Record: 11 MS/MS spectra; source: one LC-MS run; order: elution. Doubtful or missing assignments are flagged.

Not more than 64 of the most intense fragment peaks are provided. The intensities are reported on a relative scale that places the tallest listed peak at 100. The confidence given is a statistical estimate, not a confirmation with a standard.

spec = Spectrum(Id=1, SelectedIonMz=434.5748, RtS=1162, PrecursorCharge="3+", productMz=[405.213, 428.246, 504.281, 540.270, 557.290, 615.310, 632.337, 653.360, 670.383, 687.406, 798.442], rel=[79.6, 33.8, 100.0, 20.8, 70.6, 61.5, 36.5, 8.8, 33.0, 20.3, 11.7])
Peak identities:
| m/z | ion |
|---|---|
| 405.213 | y3 |
| 504.281 | y4 |
| 632.337 | y5 |
| 428.246 | b3 |
| 557.290 | b4 |
| 670.383 | b5 |
| 798.442 | b6 |
| 615.310 | y5-NH3 |
| 540.270 | b4-NH3 |
| 653.360 | b5-NH3 |
Possible peptides:
  K(+57.02)EIELQVTER (prob. 40%)
  (+57.02)-KEIELQVTER (prob. 15%)
  KE(+57.02)IELQVTER (prob. 10%)
  KEIE(+57.02)LQVTER (prob. 5%)
Observed mass: 1300.703 Da

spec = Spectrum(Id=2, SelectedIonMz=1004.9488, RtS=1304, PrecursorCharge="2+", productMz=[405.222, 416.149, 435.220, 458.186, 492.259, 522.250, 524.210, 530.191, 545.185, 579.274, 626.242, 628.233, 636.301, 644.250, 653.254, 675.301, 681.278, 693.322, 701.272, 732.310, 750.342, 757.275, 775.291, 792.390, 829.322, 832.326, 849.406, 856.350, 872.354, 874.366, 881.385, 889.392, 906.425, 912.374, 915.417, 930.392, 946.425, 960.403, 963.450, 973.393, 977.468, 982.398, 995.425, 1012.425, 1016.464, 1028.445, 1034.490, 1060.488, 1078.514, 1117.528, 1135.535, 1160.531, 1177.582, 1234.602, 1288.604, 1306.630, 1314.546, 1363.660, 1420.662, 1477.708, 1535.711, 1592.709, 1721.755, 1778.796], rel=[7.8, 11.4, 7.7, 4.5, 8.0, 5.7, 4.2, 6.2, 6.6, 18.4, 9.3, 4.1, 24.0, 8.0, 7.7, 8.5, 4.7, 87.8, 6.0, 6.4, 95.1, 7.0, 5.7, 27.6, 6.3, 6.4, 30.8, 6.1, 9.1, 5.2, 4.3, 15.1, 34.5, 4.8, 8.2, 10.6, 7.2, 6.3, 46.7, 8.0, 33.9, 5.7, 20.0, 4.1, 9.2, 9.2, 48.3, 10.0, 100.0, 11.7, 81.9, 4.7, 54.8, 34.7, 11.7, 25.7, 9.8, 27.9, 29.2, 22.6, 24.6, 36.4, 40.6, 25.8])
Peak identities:
| m/z | ion |
|---|---|
| 579.274 | y6 |
| 636.301 | y7 |
| 693.322 | y8 |
| 750.342 | y9 |
| 849.406 | y10 |
| 1592.709 | y17 |
| 1721.755 | y18 |
| 1778.796 | y19 |
| 675.301 | y8-H2O |
| 946.425 | y11-H2O |
| 881.385 | y19-NH3++ |
| 628.233 | b6-NH3 |
| 757.275 | b7-NH3 |
| 856.350 | b8-NH3 |
| 1028.445 | b10-NH3 |
Possible peptides:
  MVGENNEVTAS(+27.99)VGGGSSGNSK (prob. 35%)
Observed mass: 2007.883 Da

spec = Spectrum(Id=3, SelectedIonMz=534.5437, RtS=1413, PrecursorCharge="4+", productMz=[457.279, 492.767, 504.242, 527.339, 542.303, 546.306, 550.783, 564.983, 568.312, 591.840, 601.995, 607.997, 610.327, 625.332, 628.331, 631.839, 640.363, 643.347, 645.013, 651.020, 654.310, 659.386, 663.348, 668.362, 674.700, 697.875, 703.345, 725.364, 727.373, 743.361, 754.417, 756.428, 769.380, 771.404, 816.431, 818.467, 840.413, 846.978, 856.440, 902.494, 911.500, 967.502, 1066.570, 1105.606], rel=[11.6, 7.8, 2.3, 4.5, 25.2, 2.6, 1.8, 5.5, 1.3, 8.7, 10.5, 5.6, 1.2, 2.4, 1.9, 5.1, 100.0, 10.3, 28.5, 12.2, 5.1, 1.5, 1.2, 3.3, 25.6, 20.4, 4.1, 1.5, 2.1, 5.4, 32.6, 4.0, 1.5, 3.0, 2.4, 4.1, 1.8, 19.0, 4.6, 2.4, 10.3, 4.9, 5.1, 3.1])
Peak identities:
| m/z | ion |
|---|---|
| 643.347 | y5 |
| 771.404 | y6 |
| 492.767 | y8++ |
| 542.303 | y9++ |
| 591.840 | y10++ |
| 640.363 | y11++ |
| 697.875 | y12++ |
| 754.417 | y13++ |
| 818.467 | y14++ |
| 846.978 | y15++ |
| 564.983 | y15+++ |
| 911.500 | y16++ |
| 607.997 | y16+++ |
| 651.020 | y17+++ |
| 674.700 | y18+++ |
| 628.331 | b6 |
| 856.440 | b8 |
| 625.332 | y5-H2O |
| 967.502 | y8-NH3 |
| 1066.570 | y9-NH3 |
| 631.839 | y11-NH3++ |
| 902.494 | y16-H2O++ |
| 610.327 | b6-H2O |
Possible peptides:
  LAEEGKLDPVVGRQPQ(+0.98)IER (prob. 85%)
  LAEEGKLDPVVGRQ(+0.98)PQIER (prob. 5%)
Modified residues: deamidation on Q16 | Observed mass: 2134.146 Da

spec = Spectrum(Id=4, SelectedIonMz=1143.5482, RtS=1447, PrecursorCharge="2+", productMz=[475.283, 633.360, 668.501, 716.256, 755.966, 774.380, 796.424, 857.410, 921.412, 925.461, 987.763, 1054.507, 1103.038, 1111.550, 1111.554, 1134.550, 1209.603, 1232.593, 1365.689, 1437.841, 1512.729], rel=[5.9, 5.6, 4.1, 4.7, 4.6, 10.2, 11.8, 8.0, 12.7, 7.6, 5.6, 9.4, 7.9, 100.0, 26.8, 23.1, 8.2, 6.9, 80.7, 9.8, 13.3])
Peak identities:
| m/z | ion |
|---|---|
| 475.283 | y4 |
| 633.360 | y6 |
| 796.424 | y7 |
| 925.461 | y8 |
| 1054.507 | y9 |
| 1365.689 | y12 |
| 1512.729 | y13 |
| 774.380 | b9 |
| 921.412 | b10 |
| 1232.593 | b13 |
| 857.410 | b10-CH4SO |
| 1111.554 | p-CH4SO++ |
| 1134.550 | p-H2O++ |
Possible peptides:
  VGGGSSSNKM(+15.99)PTLEEYGTNLTK (prob. 90%)
Modified residues: oxidation on M10 | From protein: Chaperone protein ClpC1, chloroplastic (CLPC1, Q9FI56) | Observed mass: 2285.082 Da

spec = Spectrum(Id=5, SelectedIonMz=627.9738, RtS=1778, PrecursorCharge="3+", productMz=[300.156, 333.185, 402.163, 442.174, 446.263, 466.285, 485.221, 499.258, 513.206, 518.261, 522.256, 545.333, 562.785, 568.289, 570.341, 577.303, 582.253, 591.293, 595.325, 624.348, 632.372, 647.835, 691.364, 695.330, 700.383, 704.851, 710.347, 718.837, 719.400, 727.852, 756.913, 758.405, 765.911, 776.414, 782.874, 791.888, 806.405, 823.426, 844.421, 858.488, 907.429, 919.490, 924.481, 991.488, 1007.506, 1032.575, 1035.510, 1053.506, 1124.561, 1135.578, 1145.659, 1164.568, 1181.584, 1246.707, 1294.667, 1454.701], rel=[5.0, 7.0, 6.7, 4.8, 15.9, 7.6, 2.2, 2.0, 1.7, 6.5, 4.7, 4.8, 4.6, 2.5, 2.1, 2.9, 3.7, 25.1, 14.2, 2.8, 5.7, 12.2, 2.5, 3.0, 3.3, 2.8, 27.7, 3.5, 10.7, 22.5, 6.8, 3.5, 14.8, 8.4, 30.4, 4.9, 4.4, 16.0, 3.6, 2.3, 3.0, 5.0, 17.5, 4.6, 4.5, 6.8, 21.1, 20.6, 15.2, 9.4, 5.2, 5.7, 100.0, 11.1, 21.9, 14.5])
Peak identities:
| m/z | ion |
|---|---|
| 466.285 | y3 |
| 595.325 | y4 |
| 710.347 | y5 |
| 823.426 | y6 |
| 924.481 | y7 |
| 1124.561 | y9 |
| 562.785 | y9++ |
| 1181.584 | y10 |
| 591.293 | y10++ |
| 1294.667 | y11 |
| 647.835 | y11++ |
| 1454.701 | y12 |
| 727.852 | y12++ |
| 791.888 | y13++ |
| 300.156 | b3 |
| 577.303 | y4-H2O |
| 806.405 | y6-NH3 |
| 1035.510 | y8-H2O |
| 518.261 | y8-H2O++ |
| 1164.568 | y10-NH3 |
| 718.837 | y12-H2O++ |
| 782.874 | y13-H2O++ |
Possible peptides:
  GELQC(+57.02)IGAT(+27.99)TLDEYRK (prob. 45%)
  GELQC(+57.02)IGAT(+27.99)TIDEYRK (prob. 45%)
Observed mass: 1880.900 Da

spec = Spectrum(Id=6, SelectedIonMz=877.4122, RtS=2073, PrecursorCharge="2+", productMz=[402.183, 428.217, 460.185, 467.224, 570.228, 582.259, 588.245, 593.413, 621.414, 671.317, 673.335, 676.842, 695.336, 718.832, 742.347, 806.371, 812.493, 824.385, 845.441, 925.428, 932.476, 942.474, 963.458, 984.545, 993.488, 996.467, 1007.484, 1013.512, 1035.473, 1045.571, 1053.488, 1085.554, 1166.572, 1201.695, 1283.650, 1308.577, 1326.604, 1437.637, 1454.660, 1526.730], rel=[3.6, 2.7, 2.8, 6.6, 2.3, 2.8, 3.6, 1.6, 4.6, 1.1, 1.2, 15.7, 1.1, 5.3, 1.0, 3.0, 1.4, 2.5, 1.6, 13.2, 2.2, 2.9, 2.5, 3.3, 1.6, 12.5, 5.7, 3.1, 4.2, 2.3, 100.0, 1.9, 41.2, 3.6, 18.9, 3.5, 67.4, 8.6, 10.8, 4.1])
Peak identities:
| m/z | ion |
|---|---|
| 467.224 | y3 |
| 582.259 | y4 |
| 695.336 | y5 |
| 824.385 | y6 |
| 925.428 | y7 |
| 996.467 | y8 |
| 1053.488 | y9 |
| 1166.572 | y10 |
| 1326.604 | y11 |
| 1454.660 | y12 |
| 428.217 | b4 |
| 588.245 | b5 |
| 806.371 | y6-H2O |
| 1035.473 | y9-H2O |
| 1437.637 | y12-NH3 |
| 718.832 | y12-H2O++ |
| 402.183 | internal-LQC(+57.02) |
Possible peptides:
  GELQC(+57.02)IGATT(+27.99)LDEYR (prob. 45%)
  GELQC(+57.02)IGATT(+27.99)IDEYR (prob. 45%)
Observed mass: 1752.810 Da

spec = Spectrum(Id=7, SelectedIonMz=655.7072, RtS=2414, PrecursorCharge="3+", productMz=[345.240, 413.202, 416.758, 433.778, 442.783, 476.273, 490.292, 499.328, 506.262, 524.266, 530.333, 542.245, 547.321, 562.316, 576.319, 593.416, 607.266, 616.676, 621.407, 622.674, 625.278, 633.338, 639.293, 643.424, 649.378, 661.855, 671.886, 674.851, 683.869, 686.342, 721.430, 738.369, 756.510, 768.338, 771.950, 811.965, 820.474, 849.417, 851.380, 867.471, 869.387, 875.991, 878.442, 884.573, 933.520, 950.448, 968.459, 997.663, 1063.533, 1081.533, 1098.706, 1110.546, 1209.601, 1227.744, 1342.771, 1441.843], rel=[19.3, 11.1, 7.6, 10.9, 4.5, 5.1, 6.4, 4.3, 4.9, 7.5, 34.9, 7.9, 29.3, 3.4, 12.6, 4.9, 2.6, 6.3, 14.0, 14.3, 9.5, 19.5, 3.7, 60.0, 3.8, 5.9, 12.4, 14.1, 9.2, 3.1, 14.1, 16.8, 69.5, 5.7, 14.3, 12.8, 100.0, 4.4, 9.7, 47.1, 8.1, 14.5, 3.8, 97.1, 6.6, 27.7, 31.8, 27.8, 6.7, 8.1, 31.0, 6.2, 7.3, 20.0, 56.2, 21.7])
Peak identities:
| m/z | ion |
|---|---|
| 530.333 | y4 |
| 643.424 | y5 |
| 756.510 | y6 |
| 884.573 | y7 |
| 442.783 | y7++ |
| 997.663 | y8 |
| 499.328 | y8++ |
| 1098.706 | y9 |
| 1227.744 | y10 |
| 1342.771 | y11 |
| 671.886 | y11++ |
| 1441.843 | y12 |
| 721.430 | y12++ |
| 771.950 | y13++ |
| 820.474 | y14++ |
| 547.321 | y14+++ |
| 933.520 | y16++ |
| 524.266 | b5 |
| 738.369 | b7 |
| 968.459 | b9 |
| 1081.533 | b10 |
| 1209.601 | b11 |
| 811.965 | y14-NH3++ |
| 875.991 | y15-H2O++ |
| 506.262 | b5-H2O |
| 950.448 | b9-H2O |
| 1063.533 | b10-H2O |
| 413.202 | internal-PTVD |
| 542.245 | internal-PTVDE |
Possible peptides:
  VPEPTVDETIQILK(+57.02)GLR (prob. 70%)
Observed mass: 1964.100 Da

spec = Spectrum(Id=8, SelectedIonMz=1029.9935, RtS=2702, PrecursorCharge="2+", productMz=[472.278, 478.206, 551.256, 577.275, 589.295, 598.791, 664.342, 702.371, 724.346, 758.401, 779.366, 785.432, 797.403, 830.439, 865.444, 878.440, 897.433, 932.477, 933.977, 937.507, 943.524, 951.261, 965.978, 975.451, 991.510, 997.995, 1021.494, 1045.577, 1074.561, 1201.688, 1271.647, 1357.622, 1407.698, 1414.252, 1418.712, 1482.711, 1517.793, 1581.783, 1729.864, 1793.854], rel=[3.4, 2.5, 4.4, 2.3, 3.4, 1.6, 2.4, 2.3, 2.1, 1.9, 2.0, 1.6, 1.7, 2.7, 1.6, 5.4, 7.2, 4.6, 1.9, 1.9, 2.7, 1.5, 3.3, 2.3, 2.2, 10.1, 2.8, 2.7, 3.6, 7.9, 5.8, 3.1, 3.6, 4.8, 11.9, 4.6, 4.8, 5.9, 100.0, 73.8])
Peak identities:
| m/z | ion |
|---|---|
| 589.295 | y5 |
| 830.439 | y7 |
| 943.524 | y8 |
| 1074.561 | y9 |
| 1482.711 | y12 |
| 1581.783 | y13 |
| 1793.854 | y15 |
| 897.433 | y15++ |
| 478.206 | b4 |
| 577.275 | b5 |
| 724.346 | b6 |
| 1271.647 | y11-CH4SO |
| 1418.712 | y12-CH4SO |
| 1729.864 | y15-CH4SO |
| 997.995 | p-CH4SO++ |
Possible peptides:
  (+57.02)-AHPDVFNM(+15.99)MLQILEDGR (prob. 60%)
  AH(+57.02)PDVFNM(+15.99)MLQILEDGR (prob. 10%)
Observed mass: 2057.972 Da

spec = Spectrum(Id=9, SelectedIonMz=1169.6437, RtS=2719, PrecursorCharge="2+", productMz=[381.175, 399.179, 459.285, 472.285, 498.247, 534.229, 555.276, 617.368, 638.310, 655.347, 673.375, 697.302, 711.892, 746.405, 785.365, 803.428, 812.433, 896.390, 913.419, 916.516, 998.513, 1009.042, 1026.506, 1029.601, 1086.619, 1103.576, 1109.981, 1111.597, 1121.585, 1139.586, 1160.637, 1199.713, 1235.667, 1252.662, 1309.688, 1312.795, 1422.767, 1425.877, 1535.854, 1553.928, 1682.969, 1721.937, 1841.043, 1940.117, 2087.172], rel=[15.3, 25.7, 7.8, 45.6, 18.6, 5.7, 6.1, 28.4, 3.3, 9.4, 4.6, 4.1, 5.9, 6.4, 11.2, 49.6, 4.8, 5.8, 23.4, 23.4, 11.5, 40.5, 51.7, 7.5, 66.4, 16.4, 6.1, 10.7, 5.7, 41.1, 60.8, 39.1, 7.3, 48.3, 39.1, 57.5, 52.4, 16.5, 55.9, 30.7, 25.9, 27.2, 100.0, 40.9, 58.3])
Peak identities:
| m/z | ion |
|---|---|
| 459.285 | y5 |
| 617.368 | y7 |
| 746.405 | y8 |
| 803.428 | y9 |
| 916.516 | y10 |
| 1029.601 | y11 |
| 1086.619 | y12 |
| 1199.713 | y13 |
| 1312.795 | y14 |
| 1425.877 | y15 |
| 1553.928 | y16 |
| 1682.969 | y17 |
| 1841.043 | y19 |
| 1940.117 | y20 |
| 2087.172 | y21 |
| 399.179 | b3 |
| 498.247 | b4 |
| 555.276 | b5 |
| 785.365 | b7 |
| 913.419 | b8 |
| 1026.506 | b9 |
| 1139.586 | b10 |
| 1252.662 | b11 |
| 1309.688 | b12 |
| 655.347 | b12++ |
| 1422.767 | b13 |
| 711.892 | b13++ |
| 1535.854 | b14 |
| 1721.937 | b16 |
| 638.310 | b6-H2O |
| 896.390 | b8-NH3 |
| 1121.585 | b10-H2O |
| 998.513 | a9 |
| 1111.597 | a10 |
| 1160.637 | p-H2O++ |
Possible peptides:
  HNFVGTEQILLGLIGEGTGIAAK (prob. 99%)
Modified residues: none | Observed mass: 2337.273 Da

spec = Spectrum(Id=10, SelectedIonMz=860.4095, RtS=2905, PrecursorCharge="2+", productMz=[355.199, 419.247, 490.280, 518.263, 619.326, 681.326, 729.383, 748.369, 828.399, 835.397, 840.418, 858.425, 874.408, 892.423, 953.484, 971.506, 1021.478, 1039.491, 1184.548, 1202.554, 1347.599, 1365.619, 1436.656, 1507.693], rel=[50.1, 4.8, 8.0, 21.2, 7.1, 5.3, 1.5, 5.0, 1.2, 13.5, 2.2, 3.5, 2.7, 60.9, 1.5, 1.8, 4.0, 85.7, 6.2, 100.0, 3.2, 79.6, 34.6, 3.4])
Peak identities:
| m/z | ion |
|---|---|
| 419.247 | y3 |
| 490.280 | y4 |
| 619.326 | y5 |
| 748.369 | y6 |
| 835.397 | y7 |
| 892.423 | y8 |
| 1039.491 | y9 |
| 1202.554 | y10 |
| 1365.619 | y11 |
| 1436.656 | y12 |
| 1507.693 | y13 |
| 355.199 | b4 |
| 518.263 | b5 |
| 681.326 | b6 |
| 828.399 | b7 |
| 874.408 | y8-H2O |
| 1021.478 | y9-H2O |
| 1184.548 | y10-H2O |
| 1347.599 | y11-H2O |
Possible peptides:
  (+27.99)-ALAAYYFGSEEAMIR (prob. 90%)
Modified residues: formylation on the N-terminus | Observed mass: 1718.804 Da

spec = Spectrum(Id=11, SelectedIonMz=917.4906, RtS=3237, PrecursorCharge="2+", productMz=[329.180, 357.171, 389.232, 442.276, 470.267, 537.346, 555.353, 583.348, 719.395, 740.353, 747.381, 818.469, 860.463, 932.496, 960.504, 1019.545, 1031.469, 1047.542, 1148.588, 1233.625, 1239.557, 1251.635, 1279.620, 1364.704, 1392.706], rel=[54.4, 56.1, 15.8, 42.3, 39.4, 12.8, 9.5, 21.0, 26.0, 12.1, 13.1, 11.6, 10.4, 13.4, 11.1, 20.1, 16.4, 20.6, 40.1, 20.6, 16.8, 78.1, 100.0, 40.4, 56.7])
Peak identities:
| m/z | ion |
|---|---|
| 389.232 | y3 |
| 719.395 | y7 |
| 818.469 | y8 |
| 932.496 | y9 |
| 1019.545 | y10 |
| 1148.588 | y11 |
| 1279.620 | y12 |
| 1392.706 | y13 |
| 860.463 | y16++ |
| 329.180 | b3 |
| 555.353 | b5 |
| 537.346 | b5-H2O |
Possible peptides:
  NTLLIMT(+27.99)SNVGSSVIEK (prob. 40%)
  NTLLIMTS(+27.99)NVGSSVIEK (prob. 35%)
  (+27.99)-NTLLIMTSNVGSSVIEK (prob. 5%)
Observed mass: 1832.967 Da

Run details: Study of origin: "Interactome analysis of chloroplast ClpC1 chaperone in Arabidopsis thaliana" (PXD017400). Origin (species): Arabidopsis thaliana. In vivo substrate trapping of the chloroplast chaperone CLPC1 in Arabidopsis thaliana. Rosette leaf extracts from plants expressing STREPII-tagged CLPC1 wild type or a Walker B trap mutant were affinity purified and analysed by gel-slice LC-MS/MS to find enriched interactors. Sample details: material: rosette leaf, StrepTactin affinity eluate. Proteins were proteolysed with trypsin. The instrument in this experiment was Q Exactive.